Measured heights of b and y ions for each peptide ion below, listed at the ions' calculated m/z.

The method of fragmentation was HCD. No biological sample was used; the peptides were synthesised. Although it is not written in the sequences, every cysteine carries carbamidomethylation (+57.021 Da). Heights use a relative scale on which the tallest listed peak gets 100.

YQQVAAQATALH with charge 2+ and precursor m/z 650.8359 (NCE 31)
156.0768, 100.0 "y1+";
269.1608, 10.0 "y2+";
292.1292, 61.0 "b2+";
340.1979, 10.0 "y3+";
356.1928, 10.0 "y7++";
420.1878, 28.0 "b3+";
441.2456, 13.0 "y4+";
512.2827, 9.0 "y5+";
519.2562, 6.0 "b4+";
640.3413, 8.0 "y6+";
711.3784, 23.0 "y7+";
782.4155, 44.0 "y8+";
881.4839, 23.0 "y9+";
1009.5425, 23.0 "y10+"

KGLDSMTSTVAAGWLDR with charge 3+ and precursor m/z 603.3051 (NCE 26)
175.1190, 8.0 "y1+";
290.1459, 8.0 "y2+";
323.6690, 2.0 "y5++";
359.1876, 6.0 "y6++";
367.1811, 4.0 "b7++";
394.7061, 5.0 "y7++";
403.2299, 16.0 "y3+";
461.2209, 4.0 "b9++";
510.7552, 16.0 "b10++";
546.2737, 23.0 "b11++";
581.7922, 4.0 "b12++";
589.3093, 26.0 "y4+";
610.3030, 7.0 "b13++";
632.3073, 8.0 "b6+";
646.3307, 100.0 "y5+";
717.3679, 70.0 "y6+";
733.3549, 10.0 "b7+";
788.4050, 75.0 "y7+";
820.3869, 7.0 "b8+";
887.4734, 10.0 "y8+";
921.4346, 38.0 "b9+";
988.5211, 1.0 "y9+";
1020.5031, 21.0 "b10+";
1091.5402, 11.0 "b11+";
1219.5988, 7.0 "b13+"

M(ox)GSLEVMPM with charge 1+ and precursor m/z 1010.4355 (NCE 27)
205.0641, 20.0 "b2+";
247.1111, 36.0 "y2+";
292.0962, 18.0 "b3+";
378.1516, 20.0 "y3+";
405.1802, 10.0 "b4+";
534.2228, 70.0 "b5+";
633.2913, 100.0 "b6+";
764.3317, 68.0 "b7+"

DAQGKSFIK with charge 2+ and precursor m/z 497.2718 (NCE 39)
147.1128, 100.0 "y1+";
187.0713, 30.2 "b2+";
260.1969, 25.0 "y2+";
294.1428, 3.1 "b6++";
315.1299, 10.4 "b3+";
340.2105, 3.1 "y6++";
372.1514, 3.1 "b4+";
404.2398, 5.2 "y7++";
407.2653, 12.5 "y3+";
439.7584, 12.5 "y8++";
494.2973, 27.1 "y4+";
500.2463, 4.2 "b5+";
587.2784, 7.3 "b6+";
622.3923, 9.4 "y5+";
679.4138, 57.3 "y6+";
734.3468, 11.5 "b7+";
807.4723, 10.4 "y7+";
847.4308, 4.2 "b8+";
878.5094, 3.1 "y8+"

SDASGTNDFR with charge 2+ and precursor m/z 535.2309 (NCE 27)
175.1190, 5.0 "y1+";
203.0663, 74.0 "b2+";
274.1034, 42.0 "b3+";
322.1874, 33.0 "y2+";
355.1668, 1.0 "y6++";
361.1354, 13.0 "b4+";
398.6828, 7.0 "y7++";
418.1569, 2.0 "b5+";
434.2014, 13.0 "y8++";
437.2143, 5.0 "y3+";
519.2045, 2.0 "b6+";
551.2573, 18.0 "y4+";
652.3049, 23.0 "y5+";
709.3264, 99.0 "y6+";
796.3584, 100.0 "y7+";
867.3955, 56.0 "y8+";
982.4225, 3.0 "y9+"

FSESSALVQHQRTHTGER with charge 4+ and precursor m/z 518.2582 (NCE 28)
175.1190, 4.5 "y1+";
235.1077, 26.1 "b2+";
428.7228, 4.5 "y7++";
450.2325, 4.5 "y11+++";
462.2307, 2.3 "y4+";
487.9272, 9.1 "y12+++";
492.7521, 10.2 "y8++";
511.6062, 11.4 "y13+++";
540.6169, 25.0 "y14+++";
561.2816, 19.3 "y9++";
569.6276, 72.7 "y15+++";
612.6417, 78.4 "y16+++";
625.3109, 33.0 "y10++";
641.6524, 100.0 "y17+++";
674.8451, 38.6 "y11++";
700.3373, 2.3 "y6+";
731.3871, 31.8 "y12++";
766.9056, 21.6 "y13++";
810.4217, 25.0 "y14++";
853.9377, 40.9 "y15++"

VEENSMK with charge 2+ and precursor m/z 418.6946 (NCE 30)
147.1128, 29.0 "y1+";
229.1183, 26.0 "b2+";
278.1533, 11.0 "y2+";
365.1853, 6.0 "y3+";
479.2282, 12.0 "y4+";
608.2708, 68.0 "y5+";
737.3134, 100.0 "y6+"

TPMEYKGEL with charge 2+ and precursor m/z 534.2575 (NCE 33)
132.1019, 12.0 "y1+";
199.1077, 21.0 "b2+";
318.1660, 1.0 "y3+";
330.1482, 4.0 "b3+";
404.1889, 6.0 "b7++";
435.2073, 2.0 "y7++";
446.2609, 26.0 "y4+";
459.1908, 7.0 "b4+";
468.7102, 5.0 "b8++";
483.7337, 100.0 "y8++";
609.3243, 31.0 "y5+";
622.2542, 4.0 "b5+";
738.3668, 38.0 "y6+";
750.3491, 2.0 "b6+";
807.3705, 4.0 "b7+";
869.4073, 43.0 "y7+";
936.4131, 3.0 "b8+";
966.4601, 8.0 "y8+"

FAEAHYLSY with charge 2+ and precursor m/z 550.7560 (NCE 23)
182.0812, 100.0 "y1+";
219.1128, 38.0 "b2+";
269.1132, 86.0 "y2+";
348.1554, 5.0 "b3+";
360.1610, 2.0 "b6++";
382.1973, 2.0 "y3+";
416.7030, 5.0 "b7++";
419.1925, 2.0 "b4+";
460.2191, 19.0 "b8++";
545.2606, 4.0 "y4+";
556.2514, 6.0 "b5+";
682.3195, 5.0 "y5+";
719.3148, 15.0 "b6+";
753.3566, 18.0 "y6+";
832.3988, 82.0 "b7+";
882.3992, 61.0 "y7+";
919.4308, 75.0 "b8+";
953.4363, 22.0 "y8+"

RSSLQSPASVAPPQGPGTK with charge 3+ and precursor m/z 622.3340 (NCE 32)
147.1128, 2.0 "y1+";
286.6612, 1.0 "b5++";
330.1772, 3.0 "b6++";
342.6874, 4.0 "y7++";
378.7036, 4.0 "b7++";
391.2138, 38.0 "y8++";
402.2347, 4.0 "y4+";
414.2221, 6.0 "b8++";
426.7323, 3.0 "y9++";
444.2565, 3.0 "b4+";
457.7382, 7.0 "b9++";
459.2562, 6.0 "y5+";
507.2724, 2.0 "b10++";
542.7909, 1.0 "b11++";
572.3151, 15.0 "b5+";
587.3148, 2.0 "y6+";
659.3471, 31.0 "b6+";
684.3675, 22.0 "y7+";
781.4203, 100.0 "y8+";
827.4370, 12.0 "b8+";
852.4574, 21.0 "y9+";
914.4690, 18.0 "b9+";
951.5258, 3.0 "y10+";
1013.5374, 8.0 "b10+";
1038.5579, 3.0 "y11+";
1084.5746, 11.0 "b11+";
1109.5950, 1.0 "y12+"

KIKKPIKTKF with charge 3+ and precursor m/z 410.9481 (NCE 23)
166.0863, 26.0 "y1+";
242.1863, 9.0 "b2+";
249.6918, 3.0 "b4++";
354.7602, 6.0 "b6++";
367.2340, 28.0 "y6++";
370.2813, 5.0 "b3+";
395.2289, 7.0 "y3+";
418.8076, 3.0 "b7++";
431.2815, 7.0 "y7++";
469.3315, 7.0 "b8++";
495.3289, 49.0 "y8++";
498.3762, 9.0 "b4+";
523.3239, 16.0 "y4+";
533.3790, 53.0 "b9++";
551.8710, 100.0 "y9++";
636.4079, 5.0 "y5+";
733.4607, 19.0 "y6+";
836.6080, 3.0 "b7+";
861.5557, 3.0 "y7+"